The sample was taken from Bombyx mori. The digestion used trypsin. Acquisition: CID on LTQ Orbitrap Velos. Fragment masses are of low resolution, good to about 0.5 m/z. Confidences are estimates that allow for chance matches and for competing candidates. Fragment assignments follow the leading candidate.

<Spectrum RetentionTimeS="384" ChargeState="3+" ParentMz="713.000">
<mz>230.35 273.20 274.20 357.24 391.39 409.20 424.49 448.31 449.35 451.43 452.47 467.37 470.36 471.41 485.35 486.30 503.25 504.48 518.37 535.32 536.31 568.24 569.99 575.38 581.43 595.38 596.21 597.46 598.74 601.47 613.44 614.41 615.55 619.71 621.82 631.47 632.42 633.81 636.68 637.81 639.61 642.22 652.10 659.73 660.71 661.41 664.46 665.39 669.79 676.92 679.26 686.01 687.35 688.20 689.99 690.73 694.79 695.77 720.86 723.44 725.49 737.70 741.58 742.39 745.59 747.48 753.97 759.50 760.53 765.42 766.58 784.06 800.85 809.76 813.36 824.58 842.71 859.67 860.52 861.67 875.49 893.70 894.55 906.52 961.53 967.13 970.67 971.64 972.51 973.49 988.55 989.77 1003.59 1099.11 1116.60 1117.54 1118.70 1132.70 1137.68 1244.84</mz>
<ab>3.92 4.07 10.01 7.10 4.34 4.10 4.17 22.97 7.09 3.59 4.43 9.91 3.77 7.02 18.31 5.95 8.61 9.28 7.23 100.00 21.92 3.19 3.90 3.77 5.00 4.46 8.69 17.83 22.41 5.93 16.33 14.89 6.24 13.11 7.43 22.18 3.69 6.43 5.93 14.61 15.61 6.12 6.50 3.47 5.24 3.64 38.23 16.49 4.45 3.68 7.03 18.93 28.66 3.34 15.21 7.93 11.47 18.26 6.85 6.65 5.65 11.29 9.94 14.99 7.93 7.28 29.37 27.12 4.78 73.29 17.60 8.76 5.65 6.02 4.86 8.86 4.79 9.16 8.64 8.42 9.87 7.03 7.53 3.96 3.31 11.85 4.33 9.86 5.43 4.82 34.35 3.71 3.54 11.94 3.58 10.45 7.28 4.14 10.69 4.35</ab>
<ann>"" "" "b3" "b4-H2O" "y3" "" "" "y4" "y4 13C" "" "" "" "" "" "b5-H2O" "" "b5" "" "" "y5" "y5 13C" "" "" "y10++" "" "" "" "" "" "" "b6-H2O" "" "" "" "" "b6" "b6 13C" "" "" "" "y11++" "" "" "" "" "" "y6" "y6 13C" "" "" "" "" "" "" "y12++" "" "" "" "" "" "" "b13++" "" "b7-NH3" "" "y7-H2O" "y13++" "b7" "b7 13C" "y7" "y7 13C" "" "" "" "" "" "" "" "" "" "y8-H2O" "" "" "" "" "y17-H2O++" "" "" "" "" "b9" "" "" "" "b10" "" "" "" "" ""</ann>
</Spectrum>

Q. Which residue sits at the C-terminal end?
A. R, that is, arginine.

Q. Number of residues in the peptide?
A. 19 residues.

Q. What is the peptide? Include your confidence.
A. SVSTQQQTQQQQTESGSER (0.99)